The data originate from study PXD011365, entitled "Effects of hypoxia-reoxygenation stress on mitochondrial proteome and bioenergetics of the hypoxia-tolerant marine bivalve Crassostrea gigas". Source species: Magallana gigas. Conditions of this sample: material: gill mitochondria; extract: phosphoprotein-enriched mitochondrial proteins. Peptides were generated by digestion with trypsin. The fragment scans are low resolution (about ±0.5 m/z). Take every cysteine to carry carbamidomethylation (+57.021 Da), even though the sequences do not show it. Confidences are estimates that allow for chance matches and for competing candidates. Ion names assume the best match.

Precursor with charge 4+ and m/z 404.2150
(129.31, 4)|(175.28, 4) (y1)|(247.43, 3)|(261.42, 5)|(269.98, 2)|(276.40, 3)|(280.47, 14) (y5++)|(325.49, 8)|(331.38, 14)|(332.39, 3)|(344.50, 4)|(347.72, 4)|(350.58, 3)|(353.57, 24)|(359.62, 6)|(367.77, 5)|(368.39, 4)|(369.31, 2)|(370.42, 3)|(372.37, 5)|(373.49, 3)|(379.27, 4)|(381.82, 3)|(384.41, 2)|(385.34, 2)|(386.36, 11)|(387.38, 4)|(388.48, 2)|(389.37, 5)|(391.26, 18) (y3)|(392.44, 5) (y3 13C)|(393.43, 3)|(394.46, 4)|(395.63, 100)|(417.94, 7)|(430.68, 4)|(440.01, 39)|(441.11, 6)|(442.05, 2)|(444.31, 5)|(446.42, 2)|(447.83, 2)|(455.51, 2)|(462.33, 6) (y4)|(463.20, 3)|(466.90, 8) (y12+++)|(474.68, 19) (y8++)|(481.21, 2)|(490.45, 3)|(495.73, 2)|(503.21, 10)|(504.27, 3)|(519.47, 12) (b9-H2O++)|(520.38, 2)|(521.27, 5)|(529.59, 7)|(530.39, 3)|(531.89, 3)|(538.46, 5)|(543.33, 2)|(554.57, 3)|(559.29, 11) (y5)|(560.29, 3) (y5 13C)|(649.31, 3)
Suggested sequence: ESGKHQIFKPATDR
Estimated probability: 99%
Modified residues: none
Calculated mass: 1612.8322 Da
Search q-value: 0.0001
Protein: Small ribosomal subunit protein mS31 (A0A8W8JDX6)
Location: 559-572
Organism: Magallana gigas
Neutral mass: 1612.831 Da